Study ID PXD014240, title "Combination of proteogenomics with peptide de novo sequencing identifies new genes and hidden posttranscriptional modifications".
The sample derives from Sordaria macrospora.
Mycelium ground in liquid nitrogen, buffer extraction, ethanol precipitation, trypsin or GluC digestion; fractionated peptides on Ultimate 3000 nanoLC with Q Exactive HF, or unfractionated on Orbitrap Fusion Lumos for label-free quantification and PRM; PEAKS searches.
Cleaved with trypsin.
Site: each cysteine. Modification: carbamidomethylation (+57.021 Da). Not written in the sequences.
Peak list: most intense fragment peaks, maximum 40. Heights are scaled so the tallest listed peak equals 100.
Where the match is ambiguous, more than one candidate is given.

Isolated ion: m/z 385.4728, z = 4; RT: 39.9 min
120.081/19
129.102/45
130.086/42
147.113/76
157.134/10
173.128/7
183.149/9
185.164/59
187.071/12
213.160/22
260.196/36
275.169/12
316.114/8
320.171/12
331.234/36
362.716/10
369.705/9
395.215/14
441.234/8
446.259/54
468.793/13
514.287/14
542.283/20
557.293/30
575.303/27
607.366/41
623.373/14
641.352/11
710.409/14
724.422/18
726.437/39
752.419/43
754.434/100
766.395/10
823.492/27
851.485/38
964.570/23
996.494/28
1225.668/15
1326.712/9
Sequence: LVTHRFPLEDALK [0.99]
Formula: C71H115N19O19
Calculated mass: 1537.8617 Da
Precursor mass error: +0.3 ppm
Intensity explained: 77%
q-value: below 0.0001
Taxon: Sordaria macrospora
Observed mass: 1537.862 Da
Order not shown by the fragments: L1-V2, H4-R5
Fragment ions:
754.434 b6
147.113 y1
185.164 a2
446.259 y4
129.102 y1-H2O
130.086 y1-NH3
607.366 b5
726.437 a6
851.485 b7
260.196 y2
331.234 y3
557.293 y5-H2O
823.492 a7
575.303 y5
964.570 b8
213.160 b2
542.283 THRF internal
120.081 immonium F
1225.668 y10
395.215 THR internal
187.071 DA internal
1326.712 y11
441.234 HRF internal
316.114 EDA internal